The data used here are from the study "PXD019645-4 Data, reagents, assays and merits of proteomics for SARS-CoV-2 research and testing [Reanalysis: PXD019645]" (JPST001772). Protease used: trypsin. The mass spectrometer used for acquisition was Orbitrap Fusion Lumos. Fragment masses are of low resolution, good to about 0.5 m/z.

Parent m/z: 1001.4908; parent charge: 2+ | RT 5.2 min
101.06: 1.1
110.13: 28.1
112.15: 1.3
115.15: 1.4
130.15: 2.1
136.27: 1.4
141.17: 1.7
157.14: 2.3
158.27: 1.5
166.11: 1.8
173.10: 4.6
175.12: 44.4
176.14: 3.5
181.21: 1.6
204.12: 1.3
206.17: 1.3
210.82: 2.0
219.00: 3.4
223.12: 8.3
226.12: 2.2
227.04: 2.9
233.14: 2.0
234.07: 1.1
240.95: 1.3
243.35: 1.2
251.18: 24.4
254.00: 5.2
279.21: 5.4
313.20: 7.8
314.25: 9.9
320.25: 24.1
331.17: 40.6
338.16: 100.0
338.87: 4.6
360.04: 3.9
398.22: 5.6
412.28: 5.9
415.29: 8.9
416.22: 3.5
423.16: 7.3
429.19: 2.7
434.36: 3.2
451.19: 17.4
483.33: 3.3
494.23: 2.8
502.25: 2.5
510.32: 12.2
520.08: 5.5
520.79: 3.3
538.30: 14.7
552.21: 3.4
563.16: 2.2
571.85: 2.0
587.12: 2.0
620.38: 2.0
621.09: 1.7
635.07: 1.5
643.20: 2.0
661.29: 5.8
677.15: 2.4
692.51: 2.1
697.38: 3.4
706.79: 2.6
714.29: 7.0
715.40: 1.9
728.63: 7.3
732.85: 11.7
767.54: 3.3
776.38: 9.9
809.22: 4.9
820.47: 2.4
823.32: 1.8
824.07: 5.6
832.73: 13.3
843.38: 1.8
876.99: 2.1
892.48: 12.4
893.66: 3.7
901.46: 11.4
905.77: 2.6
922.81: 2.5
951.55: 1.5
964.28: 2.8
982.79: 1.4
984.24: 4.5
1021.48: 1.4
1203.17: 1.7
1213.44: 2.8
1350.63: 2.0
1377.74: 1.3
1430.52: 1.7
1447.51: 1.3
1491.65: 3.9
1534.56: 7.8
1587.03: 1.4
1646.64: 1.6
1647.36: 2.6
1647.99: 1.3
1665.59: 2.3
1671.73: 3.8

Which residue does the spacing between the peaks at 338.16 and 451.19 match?
The spacing of 113.03 matches leucine or isoleucine (L/I), whose residue mass is 113.08.

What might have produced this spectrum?
SLHLSPQEQSASYQDRR
Certainty: secure
Also possible: none found

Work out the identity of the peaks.
175.12 = y1+ +R; 331.17 = y2+ +R; 620.38 = y10++; 732.85 = y12++ +PQ; 776.38 = y13++ +S; 832.73 = y14++ +L; 901.46 = y15++ +H; 338.16 = b3+ +SLH; 451.19 = b4+ +L; 538.30 = b5+ +S; 892.48 = b8+ +PQE; 1671.73 = b15+; 157.14 = y1-H2O+; 313.20 = y2-H2O+; 314.25 = y2-NH3+; 429.19 = y3-NH3+; 320.25 = b3-H2O+; 173.10 = a2+; 423.16 = a4+; 510.32 = a5+; 110.13 = immonium H; 893.66 = b8+ M+1

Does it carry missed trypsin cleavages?
Yes, 1; the enzyme did not cut after R16.

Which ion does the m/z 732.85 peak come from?
That's y12++ at m/z 732.85, in other words the last 12 residues (PQEQSASYQDRR), charge 2+.

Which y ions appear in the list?
y1, y2, y10, y12, y13, y14 and y15.

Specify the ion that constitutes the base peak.
Identity of m/z 338.16: b3+ - the first 3 residues (SLH), charge 1+.